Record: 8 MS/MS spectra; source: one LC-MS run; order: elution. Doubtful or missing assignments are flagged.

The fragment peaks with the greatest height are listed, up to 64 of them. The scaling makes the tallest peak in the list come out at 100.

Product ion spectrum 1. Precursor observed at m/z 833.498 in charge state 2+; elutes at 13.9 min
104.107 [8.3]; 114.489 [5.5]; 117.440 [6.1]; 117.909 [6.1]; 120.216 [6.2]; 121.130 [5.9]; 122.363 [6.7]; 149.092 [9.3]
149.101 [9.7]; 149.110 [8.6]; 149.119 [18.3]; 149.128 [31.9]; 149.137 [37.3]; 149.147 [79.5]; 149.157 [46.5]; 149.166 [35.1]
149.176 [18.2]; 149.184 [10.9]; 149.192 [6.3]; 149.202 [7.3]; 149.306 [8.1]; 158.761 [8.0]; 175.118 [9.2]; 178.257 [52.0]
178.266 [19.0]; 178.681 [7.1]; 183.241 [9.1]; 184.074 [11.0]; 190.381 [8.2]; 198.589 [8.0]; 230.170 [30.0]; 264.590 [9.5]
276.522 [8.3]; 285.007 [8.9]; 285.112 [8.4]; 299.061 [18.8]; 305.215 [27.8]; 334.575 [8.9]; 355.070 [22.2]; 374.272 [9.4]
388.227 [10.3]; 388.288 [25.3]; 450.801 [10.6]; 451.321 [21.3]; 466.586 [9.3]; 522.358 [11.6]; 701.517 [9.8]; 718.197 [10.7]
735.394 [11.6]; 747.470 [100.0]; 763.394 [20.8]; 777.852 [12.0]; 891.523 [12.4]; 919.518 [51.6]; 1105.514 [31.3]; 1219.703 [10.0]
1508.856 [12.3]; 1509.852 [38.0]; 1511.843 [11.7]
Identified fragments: nothing assigned
ID: none found
Observed mass: 1664.981 Da

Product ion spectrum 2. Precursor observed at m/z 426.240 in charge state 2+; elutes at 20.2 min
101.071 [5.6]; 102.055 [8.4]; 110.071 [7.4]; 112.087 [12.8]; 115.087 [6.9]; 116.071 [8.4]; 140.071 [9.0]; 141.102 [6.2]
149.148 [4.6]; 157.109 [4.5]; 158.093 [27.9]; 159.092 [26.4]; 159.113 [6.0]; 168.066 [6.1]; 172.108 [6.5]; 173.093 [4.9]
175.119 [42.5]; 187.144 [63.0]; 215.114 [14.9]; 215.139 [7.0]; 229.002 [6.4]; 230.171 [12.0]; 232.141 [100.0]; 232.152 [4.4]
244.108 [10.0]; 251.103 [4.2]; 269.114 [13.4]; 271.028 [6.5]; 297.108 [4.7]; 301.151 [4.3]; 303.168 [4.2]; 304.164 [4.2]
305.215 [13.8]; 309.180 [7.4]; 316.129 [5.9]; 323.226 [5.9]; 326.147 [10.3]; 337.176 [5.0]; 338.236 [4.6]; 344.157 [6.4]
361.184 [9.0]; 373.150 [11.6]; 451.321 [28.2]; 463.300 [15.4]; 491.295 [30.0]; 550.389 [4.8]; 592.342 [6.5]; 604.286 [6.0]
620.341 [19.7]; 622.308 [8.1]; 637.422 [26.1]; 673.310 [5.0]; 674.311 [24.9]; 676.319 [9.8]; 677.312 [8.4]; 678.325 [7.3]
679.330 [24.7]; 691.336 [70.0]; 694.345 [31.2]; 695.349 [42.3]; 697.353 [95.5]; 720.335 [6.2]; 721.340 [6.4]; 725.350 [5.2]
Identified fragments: nothing assigned
ID: none found
Observed mass: 850.465 Da

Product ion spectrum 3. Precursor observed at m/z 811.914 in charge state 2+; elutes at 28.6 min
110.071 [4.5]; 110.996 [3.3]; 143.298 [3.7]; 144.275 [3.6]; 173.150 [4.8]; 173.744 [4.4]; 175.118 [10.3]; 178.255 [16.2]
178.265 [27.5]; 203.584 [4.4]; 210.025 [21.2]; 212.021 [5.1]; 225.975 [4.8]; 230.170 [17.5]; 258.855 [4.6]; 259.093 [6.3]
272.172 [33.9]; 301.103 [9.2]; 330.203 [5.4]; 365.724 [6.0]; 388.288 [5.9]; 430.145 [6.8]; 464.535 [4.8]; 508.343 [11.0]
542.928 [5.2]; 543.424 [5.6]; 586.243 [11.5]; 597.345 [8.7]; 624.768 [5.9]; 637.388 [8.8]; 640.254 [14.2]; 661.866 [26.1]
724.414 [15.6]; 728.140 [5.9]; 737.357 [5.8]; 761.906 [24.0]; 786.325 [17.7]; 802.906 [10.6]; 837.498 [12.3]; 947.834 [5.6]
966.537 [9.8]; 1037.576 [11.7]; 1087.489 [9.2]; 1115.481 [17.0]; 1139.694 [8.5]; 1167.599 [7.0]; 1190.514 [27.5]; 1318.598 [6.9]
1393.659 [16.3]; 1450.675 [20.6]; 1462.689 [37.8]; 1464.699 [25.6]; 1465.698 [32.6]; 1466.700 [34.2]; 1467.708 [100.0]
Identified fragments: nothing assigned
ID: no confident match
Observed mass: 1621.813 Da

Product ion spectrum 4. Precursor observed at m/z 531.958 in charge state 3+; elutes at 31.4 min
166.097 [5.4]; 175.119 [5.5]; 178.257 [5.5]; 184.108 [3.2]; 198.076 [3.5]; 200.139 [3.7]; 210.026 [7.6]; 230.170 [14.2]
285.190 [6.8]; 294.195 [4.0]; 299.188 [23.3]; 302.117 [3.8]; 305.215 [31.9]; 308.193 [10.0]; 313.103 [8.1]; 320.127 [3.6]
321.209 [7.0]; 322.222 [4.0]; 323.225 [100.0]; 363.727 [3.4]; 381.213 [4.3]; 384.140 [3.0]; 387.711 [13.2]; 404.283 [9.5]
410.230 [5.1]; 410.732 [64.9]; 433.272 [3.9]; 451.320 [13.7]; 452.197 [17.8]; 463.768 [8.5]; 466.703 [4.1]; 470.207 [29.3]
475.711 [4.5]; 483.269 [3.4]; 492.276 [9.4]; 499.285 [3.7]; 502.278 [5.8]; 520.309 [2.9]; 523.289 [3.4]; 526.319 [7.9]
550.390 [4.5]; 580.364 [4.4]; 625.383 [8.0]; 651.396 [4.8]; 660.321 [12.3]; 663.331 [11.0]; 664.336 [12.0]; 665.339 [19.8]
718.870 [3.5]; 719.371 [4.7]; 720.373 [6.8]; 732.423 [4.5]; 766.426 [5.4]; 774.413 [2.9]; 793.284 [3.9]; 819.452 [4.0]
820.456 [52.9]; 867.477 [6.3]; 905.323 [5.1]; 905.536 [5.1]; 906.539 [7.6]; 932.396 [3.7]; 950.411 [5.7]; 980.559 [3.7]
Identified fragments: nothing assigned
ID: unidentified
Observed mass: 1592.852 Da

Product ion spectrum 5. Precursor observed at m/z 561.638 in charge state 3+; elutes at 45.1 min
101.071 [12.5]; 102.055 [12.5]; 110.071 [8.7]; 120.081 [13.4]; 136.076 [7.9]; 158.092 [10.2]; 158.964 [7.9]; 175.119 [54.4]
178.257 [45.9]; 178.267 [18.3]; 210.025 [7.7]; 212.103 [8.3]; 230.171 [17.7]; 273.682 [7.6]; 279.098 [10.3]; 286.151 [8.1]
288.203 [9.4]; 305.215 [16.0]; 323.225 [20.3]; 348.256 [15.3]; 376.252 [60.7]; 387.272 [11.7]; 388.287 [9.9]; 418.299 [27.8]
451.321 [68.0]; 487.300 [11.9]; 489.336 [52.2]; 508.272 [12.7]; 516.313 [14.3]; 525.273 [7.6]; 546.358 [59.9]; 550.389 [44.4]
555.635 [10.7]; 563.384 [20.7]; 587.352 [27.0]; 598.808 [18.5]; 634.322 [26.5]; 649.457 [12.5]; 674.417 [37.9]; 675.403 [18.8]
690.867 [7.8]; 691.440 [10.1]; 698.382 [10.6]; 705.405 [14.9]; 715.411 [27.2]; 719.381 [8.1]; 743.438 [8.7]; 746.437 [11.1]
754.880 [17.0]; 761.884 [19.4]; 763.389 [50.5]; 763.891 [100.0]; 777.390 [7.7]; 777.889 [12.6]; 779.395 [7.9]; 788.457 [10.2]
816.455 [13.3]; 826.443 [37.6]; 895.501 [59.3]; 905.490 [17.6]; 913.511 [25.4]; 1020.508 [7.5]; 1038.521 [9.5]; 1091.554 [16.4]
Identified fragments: 175.119 (y1 +R), 487.300 (y5), 705.405 (y7 +AF), 905.490 (y9 +AE), 1091.554 (y11 +GE), 525.273 (b7(2+)), 598.808 (b8(2+) +F), 634.322 (b9(2+) +A), 690.867 (b10(2+) +I), 719.381 (b11(2+) +G), 158.092 (y1-17), 286.151 (y3-17), 555.635 (precursor-18(3+)), 102.055 (Imm-E), 120.081 (Imm-F), 305.215 (tag ion)
ID: [TMTpro]-MRGEAEAFAIGAR
Confidence in the match: almost certain
Observed mass: 1681.892 Da

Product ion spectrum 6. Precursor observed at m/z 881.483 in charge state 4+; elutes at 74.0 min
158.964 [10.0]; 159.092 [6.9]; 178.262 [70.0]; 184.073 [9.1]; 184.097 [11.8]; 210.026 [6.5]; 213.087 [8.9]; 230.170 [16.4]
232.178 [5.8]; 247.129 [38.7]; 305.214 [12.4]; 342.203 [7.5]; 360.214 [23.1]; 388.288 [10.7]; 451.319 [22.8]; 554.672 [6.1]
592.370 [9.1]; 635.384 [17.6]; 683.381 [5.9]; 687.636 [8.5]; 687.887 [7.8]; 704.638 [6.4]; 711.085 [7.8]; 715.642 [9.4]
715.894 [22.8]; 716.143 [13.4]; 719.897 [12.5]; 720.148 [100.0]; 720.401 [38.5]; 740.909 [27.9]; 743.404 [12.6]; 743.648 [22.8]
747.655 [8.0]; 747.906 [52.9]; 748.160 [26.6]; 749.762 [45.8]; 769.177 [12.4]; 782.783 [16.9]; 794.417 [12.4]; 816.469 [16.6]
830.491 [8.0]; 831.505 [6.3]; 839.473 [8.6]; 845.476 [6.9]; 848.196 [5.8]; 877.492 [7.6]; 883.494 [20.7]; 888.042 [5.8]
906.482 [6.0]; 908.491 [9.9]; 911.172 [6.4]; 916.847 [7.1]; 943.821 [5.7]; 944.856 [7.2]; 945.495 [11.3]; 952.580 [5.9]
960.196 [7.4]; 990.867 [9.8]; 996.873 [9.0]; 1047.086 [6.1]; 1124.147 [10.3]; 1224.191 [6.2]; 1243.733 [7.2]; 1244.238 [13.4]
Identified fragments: nothing assigned
ID: no reliable match
Observed mass: 3521.903 Da

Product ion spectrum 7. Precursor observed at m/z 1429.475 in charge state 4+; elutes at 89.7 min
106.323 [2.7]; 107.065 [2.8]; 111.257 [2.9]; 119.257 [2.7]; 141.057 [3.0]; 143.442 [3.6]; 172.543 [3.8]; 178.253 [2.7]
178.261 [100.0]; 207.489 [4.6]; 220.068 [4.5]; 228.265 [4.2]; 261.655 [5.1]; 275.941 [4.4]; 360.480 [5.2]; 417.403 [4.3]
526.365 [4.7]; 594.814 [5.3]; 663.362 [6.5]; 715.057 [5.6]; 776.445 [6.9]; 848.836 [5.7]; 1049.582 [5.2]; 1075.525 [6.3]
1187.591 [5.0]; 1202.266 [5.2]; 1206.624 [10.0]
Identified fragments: nothing assigned
ID: no reliable match
Observed mass: 5713.871 Da

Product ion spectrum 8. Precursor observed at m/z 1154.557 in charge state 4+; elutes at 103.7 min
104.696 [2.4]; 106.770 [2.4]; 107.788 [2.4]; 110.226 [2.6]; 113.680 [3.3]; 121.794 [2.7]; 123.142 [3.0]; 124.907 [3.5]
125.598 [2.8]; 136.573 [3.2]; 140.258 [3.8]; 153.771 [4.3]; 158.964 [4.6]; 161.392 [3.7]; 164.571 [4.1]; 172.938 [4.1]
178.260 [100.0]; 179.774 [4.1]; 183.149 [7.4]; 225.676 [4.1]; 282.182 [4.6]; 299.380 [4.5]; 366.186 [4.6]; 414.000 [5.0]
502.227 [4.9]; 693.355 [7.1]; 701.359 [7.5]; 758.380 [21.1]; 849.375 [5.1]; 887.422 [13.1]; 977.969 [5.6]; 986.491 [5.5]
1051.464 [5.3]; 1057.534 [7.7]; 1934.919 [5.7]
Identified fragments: nothing assigned
ID: no peptide assigned
Observed mass: 4614.199 Da

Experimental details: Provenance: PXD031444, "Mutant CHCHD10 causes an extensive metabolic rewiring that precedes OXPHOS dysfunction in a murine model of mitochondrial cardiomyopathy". The sample was taken from Mus musculus. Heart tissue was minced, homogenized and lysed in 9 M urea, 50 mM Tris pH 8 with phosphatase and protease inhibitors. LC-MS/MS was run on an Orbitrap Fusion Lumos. Recorded for this sample: material: heart. The proteins were cleaved with trypsin. How were the spectra acquired? On Orbitrap Fusion Lumos, using HCD.